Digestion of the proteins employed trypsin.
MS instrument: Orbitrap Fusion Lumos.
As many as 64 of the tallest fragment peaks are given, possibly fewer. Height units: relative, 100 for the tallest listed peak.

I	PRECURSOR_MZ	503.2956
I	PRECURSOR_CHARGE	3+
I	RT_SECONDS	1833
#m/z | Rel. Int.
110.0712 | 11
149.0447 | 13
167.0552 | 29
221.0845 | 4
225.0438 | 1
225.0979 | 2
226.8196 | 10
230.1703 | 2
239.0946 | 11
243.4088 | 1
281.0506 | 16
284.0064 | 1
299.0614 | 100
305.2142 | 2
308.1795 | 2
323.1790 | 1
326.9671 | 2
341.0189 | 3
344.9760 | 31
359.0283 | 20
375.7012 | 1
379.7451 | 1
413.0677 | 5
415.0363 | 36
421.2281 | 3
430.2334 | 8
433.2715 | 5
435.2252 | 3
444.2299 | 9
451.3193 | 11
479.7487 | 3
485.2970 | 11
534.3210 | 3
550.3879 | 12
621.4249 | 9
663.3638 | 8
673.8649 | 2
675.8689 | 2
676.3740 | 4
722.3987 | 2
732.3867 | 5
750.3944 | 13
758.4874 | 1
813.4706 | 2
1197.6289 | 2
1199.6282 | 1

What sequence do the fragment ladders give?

The neutral mass of the precursor (m/z 503.2956, 3+) is 1506.865 Da.

From the C-terminus, the y series, with water plus one proton (19.018) as its origin:
y1 451.3193: +432.3015 = K(+304.21)
y2 550.3879: +99.0686 = V
y3 621.4249: +71.0370 = A
y4 758.4874: +137.0625 = H
Remainder from the last y ion to MH+: 749.38 = a gap, not read here

b ladder as read from the N-terminus, with a proton (1.007) as the base:
b1 433.2715: +432.2642 = Q with the terminal +304.21
b2 534.3210: +101.0495 = T
b3 663.3638: +129.0428 = E
b4 750.3944: +87.0306 = S

We match the spectrum to (tmtpro)-QTESHAVK(tmtpro), calculated mass 1506.865 Da.

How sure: 0.99
Peaks accounted for: 451.3193 y1+; 550.3879 y2+; 621.4249 y3+; 758.4874 y4+; 379.7451 y4++; 433.2715 b1+; 534.3210 b2+; 663.3638 b3+; 750.3944 b4+; 444.2299 b5++; 479.7487 b6++; 732.3867 b4-H2O+; 435.2252 b5-H2O++; 722.3987 a4+; 110.0712 immonium H; 305.2142 whole tag